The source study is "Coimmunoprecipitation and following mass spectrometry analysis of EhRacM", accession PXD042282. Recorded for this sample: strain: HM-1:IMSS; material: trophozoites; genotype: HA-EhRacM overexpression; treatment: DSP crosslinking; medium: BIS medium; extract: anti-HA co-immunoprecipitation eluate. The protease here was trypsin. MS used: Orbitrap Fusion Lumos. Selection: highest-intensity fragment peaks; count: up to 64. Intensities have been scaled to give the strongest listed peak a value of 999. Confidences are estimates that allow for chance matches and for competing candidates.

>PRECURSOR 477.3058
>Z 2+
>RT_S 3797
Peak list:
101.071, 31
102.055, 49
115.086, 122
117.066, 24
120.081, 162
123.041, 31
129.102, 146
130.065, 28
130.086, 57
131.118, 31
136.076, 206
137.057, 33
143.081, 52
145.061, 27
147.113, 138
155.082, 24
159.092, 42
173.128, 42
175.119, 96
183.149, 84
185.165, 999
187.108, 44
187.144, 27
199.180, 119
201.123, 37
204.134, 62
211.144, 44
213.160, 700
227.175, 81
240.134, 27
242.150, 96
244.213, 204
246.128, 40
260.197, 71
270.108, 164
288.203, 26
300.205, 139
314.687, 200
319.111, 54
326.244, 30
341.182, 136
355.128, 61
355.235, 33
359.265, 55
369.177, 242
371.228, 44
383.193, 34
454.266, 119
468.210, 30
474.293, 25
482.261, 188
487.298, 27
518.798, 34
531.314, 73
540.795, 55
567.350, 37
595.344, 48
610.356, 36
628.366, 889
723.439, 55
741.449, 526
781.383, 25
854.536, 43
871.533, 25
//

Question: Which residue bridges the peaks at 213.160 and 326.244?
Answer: Gap of 113.084 observed, consistent with residue mass 113.084 for leucine or isoleucine (L/I).

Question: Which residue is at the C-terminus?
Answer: Lysine, K.

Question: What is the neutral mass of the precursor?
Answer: Take the m/z, subtract 1.00728, multiply what remains by 2, and you get 952.597 Da.

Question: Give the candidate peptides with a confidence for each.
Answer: VILPGDVLK, 0.99

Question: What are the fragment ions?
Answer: 129.102 is y1-H2O | 130.086 is y1-NH3 | 147.113 is y1 | 155.082 is PG internal | 183.149 is LP-CO internal | 185.165 is a2 | 199.180 is IL-CO internal | 211.144 is LP internal | 213.160 is b2 | 227.175 is IL internal | 260.197 is y2 | 270.108 is PGD internal | 314.687 is y6^2 | 326.244 is b3 | 359.265 is y3 | 369.177 is PGDV internal | 371.228 is y7^2 | 383.193 is LPGD internal | 474.293 is y4 | 482.261 is PGDVL internal | 531.314 is y5 | 567.350 is a6 | 595.344 is b6 | 610.356 is y6-H2O | 628.366 is y6 | 723.439 is y7-H2O | 741.449 is y7 | 854.536 is y8

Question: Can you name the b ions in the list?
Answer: b2, b3 and b6.

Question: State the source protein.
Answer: Ras-GAP domain-containing protein (EHI_002150, B1N462), residues 784 to 792.

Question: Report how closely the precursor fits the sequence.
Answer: Computed m/z 477.3051, giving +1.4 ppm error.